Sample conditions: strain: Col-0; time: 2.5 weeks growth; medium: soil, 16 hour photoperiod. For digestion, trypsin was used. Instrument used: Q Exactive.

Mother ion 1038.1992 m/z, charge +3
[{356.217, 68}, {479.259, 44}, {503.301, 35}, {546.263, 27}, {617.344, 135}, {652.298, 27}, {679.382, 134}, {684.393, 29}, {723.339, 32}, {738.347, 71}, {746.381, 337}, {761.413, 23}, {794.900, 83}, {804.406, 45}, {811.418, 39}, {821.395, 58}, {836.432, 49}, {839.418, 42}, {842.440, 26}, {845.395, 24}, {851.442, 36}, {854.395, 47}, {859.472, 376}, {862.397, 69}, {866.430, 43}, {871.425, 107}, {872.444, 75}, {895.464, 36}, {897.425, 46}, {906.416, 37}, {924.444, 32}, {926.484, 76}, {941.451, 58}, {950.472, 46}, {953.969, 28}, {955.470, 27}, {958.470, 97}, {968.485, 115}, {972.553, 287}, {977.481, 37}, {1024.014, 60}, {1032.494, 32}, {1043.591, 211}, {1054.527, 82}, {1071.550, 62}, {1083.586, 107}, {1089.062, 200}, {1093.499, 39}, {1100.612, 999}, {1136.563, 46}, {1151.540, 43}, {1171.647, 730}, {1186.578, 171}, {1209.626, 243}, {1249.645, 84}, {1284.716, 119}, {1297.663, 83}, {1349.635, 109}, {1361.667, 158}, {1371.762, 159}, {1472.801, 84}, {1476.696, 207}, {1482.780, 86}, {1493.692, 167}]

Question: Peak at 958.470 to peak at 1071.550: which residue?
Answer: The separation is 113.080, consistent with leucine or isoleucine (L/I) at residue mass 113.084.

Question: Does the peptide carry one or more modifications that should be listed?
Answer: Yes. To report: oxidation on M8.

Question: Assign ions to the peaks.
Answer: 1100.612 [y10], 1171.647 [y11], 859.472 [y7], 746.381 [y6], 972.553 [y8], 1043.591 [y9], 1476.696 [b13-NH3], 1186.578 [b10], 1493.692 [b13], 1371.762 [y13], 617.344 [y5], 679.382 [b6-H2O], 1284.716 [y12], 1349.635 [b11], 1083.586 [y10-NH3], 958.470 [b8], 1472.801 [y14], 1054.527 [b9-NH3], 356.217 [b3], 1071.550 [b9], 941.451 [b8-NH3], 811.418 [b7], 503.301 [y4], 955.470 [y18-NH3(2+)], 842.440 [y7-NH3]

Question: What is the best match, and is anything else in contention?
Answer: {"IIELNNNM(ox)IDYSGFTSLAGALLENNTIR": 0.99}